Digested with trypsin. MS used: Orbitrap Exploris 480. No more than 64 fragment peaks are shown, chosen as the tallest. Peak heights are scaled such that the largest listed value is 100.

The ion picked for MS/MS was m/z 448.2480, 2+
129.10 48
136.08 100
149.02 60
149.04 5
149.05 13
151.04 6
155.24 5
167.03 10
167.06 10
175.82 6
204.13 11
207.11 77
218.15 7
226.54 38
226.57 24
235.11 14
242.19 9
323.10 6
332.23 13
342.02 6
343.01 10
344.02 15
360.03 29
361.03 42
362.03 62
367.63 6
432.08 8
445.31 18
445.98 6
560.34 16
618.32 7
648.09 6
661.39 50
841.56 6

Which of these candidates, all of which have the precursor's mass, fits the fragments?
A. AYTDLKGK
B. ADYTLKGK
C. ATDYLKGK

A, AYTDLKGK.

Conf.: 0.99
Annotated peaks: y2 at 204.13, y3 at 332.23, y4 at 445.31, y5 at 560.34, y6 at 661.39, b2 at 235.11, y1-H2O at 129.10, a2 at 207.11, Imm-Y at 136.08